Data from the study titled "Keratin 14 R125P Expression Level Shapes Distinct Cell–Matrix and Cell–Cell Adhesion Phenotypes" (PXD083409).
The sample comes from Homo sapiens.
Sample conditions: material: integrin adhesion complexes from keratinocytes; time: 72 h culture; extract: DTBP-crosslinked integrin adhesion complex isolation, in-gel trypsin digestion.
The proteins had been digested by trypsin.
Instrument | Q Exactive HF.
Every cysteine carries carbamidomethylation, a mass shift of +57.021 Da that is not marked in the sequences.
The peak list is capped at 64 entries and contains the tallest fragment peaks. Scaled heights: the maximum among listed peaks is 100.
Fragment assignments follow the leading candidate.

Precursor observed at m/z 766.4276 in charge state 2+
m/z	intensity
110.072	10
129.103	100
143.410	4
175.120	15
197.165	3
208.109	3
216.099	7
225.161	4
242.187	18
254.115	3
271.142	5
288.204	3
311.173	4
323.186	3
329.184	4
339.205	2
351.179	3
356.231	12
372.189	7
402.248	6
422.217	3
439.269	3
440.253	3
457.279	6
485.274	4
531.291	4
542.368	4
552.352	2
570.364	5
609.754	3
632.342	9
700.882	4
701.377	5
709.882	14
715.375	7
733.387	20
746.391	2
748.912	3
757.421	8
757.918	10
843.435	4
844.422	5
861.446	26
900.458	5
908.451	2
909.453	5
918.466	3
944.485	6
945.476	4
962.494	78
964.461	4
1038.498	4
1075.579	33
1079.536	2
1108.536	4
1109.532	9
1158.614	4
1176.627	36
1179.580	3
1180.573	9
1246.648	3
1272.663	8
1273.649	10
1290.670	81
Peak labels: 175.12 (y1), 288.20 (y2), 402.25 (y3), 531.29 (y4), 632.34 (y5), 733.39 (y6), 861.45 (y7), 962.49 (y8), 1075.58 (y9), 1176.63 (y10), 1290.67 (y11), 709.88 (y12++), 242.19 (b2), 356.23 (b3), 457.28 (b4), 570.36 (b5), 715.38 (y6-H2O), 843.44 (y7-H2O), 844.42 (y7-NH3), 422.22 (y7-H2O++), 944.49 (y8-H2O), 945.48 (y8-NH3), 1158.61 (y10-H2O), 1272.66 (y11-H2O), 1273.65 (y11-NH3), 700.88 (y12-H2O++), 701.38 (y12-NH3++), 225.16 (b2-NH3), 339.21 (b3-NH3), 439.27 (b4-H2O), 440.25 (b4-NH3), 552.35 (b5-H2O), 542.37 (a5), 757.42 (p-H2O++), 757.92 (p-NH3++), 216.10 (internal-NT), 311.17 (internal-NTL-H2O), 329.18 (internal-NTL)
Peptide: LKNTLTQTTENLR [confident, 99%]
PTMs: none
Formula: C64H114N20O23
Calculated mass: 1530.8366 Da
Mass error: +2.7 ppm
Explained intensity: 70%
Bond coverage: 12 of 12
From protein: Desmoplakin (DSP, P15924)
Protein positions: 1412-1424
Neutral mass: 1530.841 Da
Residues the ladder does not order: none